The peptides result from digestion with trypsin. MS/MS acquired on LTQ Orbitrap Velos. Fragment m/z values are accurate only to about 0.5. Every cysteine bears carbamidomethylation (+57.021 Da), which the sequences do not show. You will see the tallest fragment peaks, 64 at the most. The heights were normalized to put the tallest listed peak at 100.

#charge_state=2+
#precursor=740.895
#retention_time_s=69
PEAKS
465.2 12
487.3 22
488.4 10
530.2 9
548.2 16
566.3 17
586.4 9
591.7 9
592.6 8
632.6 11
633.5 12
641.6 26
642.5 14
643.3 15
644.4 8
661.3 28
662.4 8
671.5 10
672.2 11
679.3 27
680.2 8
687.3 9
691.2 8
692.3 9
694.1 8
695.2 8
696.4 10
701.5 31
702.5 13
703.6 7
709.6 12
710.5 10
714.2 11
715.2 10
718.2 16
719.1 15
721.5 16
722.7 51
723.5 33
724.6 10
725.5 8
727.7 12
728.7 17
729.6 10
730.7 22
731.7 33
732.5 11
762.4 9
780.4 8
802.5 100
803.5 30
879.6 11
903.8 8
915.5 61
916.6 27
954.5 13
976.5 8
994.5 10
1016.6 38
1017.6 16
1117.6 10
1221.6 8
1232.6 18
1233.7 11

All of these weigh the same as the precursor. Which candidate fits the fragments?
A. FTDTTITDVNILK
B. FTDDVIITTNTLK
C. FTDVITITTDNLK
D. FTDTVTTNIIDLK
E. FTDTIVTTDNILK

The answer is A. Matched b and y ions stand at 14 for A, 5 for B, 4 for C, 7 for D and 10 for E.

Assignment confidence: 0.99
Fragment ions: b4 465.2; y4 487.3; b5-H2O 548.2; b5 566.3; y5 586.4; b6-H2O 661.3; b6-H2O isotope 662.4; b6 679.3; b6 isotope 680.2; y6 701.5; y6 isotope 702.5; p-H2O++ 731.7; b7-H2O 762.4; b7 780.4; y7 802.5; y7 isotope 803.5; y8 915.5; y8 isotope 916.6; b9-H2O 976.5; b9 994.5; y9 1016.6; y9 isotope 1017.6; y10 1117.6; b11 1221.6; y11 1232.6; y11 isotope 1233.7